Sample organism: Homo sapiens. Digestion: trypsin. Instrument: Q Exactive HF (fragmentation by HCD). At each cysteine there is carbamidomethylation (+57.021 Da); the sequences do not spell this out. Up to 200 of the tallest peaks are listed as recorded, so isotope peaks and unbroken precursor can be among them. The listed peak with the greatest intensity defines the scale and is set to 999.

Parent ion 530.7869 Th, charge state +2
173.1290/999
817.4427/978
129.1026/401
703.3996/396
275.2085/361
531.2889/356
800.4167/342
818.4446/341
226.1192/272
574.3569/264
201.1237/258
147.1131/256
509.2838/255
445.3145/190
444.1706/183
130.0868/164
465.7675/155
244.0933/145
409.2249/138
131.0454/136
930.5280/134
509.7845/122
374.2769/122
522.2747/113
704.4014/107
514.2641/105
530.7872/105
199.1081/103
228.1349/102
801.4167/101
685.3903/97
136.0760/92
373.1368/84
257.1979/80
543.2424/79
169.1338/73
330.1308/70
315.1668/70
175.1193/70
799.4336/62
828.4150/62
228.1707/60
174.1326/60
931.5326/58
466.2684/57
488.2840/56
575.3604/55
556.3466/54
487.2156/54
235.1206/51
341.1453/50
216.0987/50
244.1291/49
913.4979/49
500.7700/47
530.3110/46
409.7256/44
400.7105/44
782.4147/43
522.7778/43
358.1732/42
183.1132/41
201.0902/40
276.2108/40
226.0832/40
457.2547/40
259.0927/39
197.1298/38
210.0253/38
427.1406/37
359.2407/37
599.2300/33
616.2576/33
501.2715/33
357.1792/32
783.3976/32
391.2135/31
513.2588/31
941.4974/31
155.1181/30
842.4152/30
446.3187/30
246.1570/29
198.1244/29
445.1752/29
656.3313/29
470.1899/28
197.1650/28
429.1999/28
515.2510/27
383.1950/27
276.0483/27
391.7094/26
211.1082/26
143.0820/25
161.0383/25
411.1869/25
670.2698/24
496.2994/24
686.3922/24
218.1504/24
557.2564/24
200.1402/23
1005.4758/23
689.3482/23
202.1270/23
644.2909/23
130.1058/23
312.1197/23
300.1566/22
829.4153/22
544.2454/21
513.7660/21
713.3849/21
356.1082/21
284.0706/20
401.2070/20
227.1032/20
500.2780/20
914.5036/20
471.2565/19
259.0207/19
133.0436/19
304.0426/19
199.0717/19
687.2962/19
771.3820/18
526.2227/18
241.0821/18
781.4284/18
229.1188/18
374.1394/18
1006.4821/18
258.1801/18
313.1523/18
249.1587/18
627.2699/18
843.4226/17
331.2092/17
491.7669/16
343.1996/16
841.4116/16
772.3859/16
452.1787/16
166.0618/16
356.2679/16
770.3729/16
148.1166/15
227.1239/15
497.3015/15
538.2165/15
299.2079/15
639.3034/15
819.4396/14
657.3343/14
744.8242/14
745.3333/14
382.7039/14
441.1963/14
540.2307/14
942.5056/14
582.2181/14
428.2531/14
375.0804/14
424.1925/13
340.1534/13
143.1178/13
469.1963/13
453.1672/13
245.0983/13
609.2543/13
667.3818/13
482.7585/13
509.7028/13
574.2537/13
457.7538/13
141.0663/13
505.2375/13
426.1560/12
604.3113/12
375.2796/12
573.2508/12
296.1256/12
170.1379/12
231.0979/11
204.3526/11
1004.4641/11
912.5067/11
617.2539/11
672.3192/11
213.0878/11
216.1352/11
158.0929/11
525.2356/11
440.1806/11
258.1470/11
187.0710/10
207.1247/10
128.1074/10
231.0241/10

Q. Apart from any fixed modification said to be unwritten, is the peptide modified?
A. Yes. Modification list: carbamylation on the N-terminus.

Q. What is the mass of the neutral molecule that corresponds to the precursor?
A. 1059.559 Da, found by subtracting 1.00728 from the m/z and multiplying the difference by 2.

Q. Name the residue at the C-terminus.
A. Lysine [K].

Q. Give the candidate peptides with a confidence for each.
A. (carb)-SLNEEAVKK
Confidence: 90%

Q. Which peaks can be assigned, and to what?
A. 817.4427 y(7), 129.1026 y(1)-H2O, 703.3996 y(6), 275.2085 y(2), 800.4167 y(7)-NH3, 818.4446 y(7) isotope, 226.1192 b(2)-H2O, 574.3569 y(5), 147.1131 y(1), 445.3145 y(4), 444.1706 internal NEEA, 130.0868 y(1)-NH3, 465.7675 y(8) 2+, 244.0933 internal NE, 409.2249 y(7) 2+, 131.0454 b(1), 930.5280 y(8), 374.2769 y(3), 522.2747 parent-NH3 2+, 704.4014 y(6) isotope, 530.7872 parent 2+, 228.1349 internal LN, 801.4167 y(7)-NH3 isotope, 685.3903 y(6)-H2O, 373.1368 internal NEE, 257.1979 y(2)-H2O, 330.1308 internal EEA, 799.4336 y(7)-H2O, 228.1707 internal VK, 931.5326 y(8) isotope, 466.2684 y(8) 2+ isotope, 575.3604 y(5) isotope, 556.3466 y(5)-H2O, 487.2156 b(4), 341.1453 b(3)-NH3, 216.0987 internal NE-CO, 244.1291 b(2), 913.4979 y(8)-NH3, 409.7256 y(7) 2+ isotope, 400.7105 y(7)-NH3 2+, 522.7778 parent-NH3 2+ isotope, 358.1732 b(3), 276.2108 y(2) isotope, 226.0832 internal NE-H2O, 457.2547 y(8)-NH3 2+, 259.0927 internal EE, 599.2300 b(5)-NH3, 616.2576 b(5), 357.1792 internal LNE, 446.3187 y(4) isotope, 445.1752 internal NEEA isotope, 470.1899 b(4)-NH3, 429.1999 internal EEAV, 670.2698 b(6)-NH3, 686.3922 y(6)-H2O isotope, 200.1402 internal LN-CO, 130.1058 y(1)-H2O isotope, 312.1197 internal EEA-H2O, 300.1566 internal EAV, 914.5036 y(8)-NH3 isotope, 687.2962 b(6), 241.0821 internal EE-H2O, 374.1394 internal NEE isotope, 258.1801 y(2)-NH3, 343.1996 y(6)-H2O 2+, 356.2679 y(3)-H2O, 148.1166 y(1) isotope, 227.1239 b(2)-H2O isotope, 299.2079 internal AVK, 428.2531 internal EAVK, 245.0983 internal NE isotope, 457.7538 y(8)-NH3 2+ isotope, 375.2796 y(3) isotope, 231.0979 internal EE-CO, 216.1352 a(2)

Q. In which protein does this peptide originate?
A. Alpha-2-macroglobulin (A2M, P01023), residues 1169 to 1177.

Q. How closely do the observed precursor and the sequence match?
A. The calculated m/z equals 530.7853; accordingly, the error equals +3.0 ppm.

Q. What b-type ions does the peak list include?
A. b1, b2, b3, b4, b5 and b6.

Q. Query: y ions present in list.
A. y1, y2, y3, y4, y5, y6, y7 and y8.